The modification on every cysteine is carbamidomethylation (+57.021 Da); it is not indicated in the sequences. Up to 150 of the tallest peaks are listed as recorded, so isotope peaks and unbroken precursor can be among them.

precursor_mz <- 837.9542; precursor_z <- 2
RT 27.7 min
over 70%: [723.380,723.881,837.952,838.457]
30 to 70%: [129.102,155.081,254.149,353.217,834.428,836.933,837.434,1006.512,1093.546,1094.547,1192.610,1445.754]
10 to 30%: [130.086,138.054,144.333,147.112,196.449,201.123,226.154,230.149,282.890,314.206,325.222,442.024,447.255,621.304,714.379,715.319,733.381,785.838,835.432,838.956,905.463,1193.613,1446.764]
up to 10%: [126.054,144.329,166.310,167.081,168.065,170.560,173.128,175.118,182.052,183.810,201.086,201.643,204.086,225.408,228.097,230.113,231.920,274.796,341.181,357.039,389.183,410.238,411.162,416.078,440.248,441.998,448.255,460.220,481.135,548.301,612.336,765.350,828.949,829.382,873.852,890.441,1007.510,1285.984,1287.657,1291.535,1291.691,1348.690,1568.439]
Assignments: 147.112: y1 | 447.255: y5 | 548.301: y6 | 733.381: y9 | 834.428: y10 | 905.463: y11 | 1006.512: y12 | 1093.546: y13 | 1192.610: y14 | 1291.691: y15 | 1348.690: y16 | 1445.754: y17 | 723.380: y17^2 | 230.149: b2 | 129.102: y1-H2O | 130.086: y1-NH3 | 714.379: y17-H2O^2 | 828.949: prec-H2O^2 | 837.952: prec^2 | 155.081: internal-PG | 226.154: internal-KP | 230.113: internal-ATG | 254.149: internal-PGV | 353.217: internal-PGVV | 440.248: internal-PGVVS | 448.255: y5 isotope | 723.881: y17^2 isotope | 835.432: y10 isotope | 838.457: prec^2 isotope | 838.956: prec^2 2nd isotope | 1007.510: y12 isotope | 1094.547: y13 isotope | 1193.613: y14 isotope | 1446.764: y17 isotope
Sequence: TKPGVVSTATGGATGSGVK - 0.99
Modifications: none
Elemental formula: C70H123N21O26
Share of listed intensity explained: 68%
Bond coverage: 12 of 18
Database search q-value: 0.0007
Organism: Sparus aurata
Measured neutral mass: 1673.894 Da
Specificity: one end was not made by the enzyme
Stretches of unproven order: T1-K2, G11-A13, G15-V18

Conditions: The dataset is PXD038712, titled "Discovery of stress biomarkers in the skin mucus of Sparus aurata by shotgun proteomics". organism=Sparus aurata. Sample conditions: material: skin mucus; treatment: hypoxia. The digest was prepared with trypsin. Acquisition was done on Q Exactive.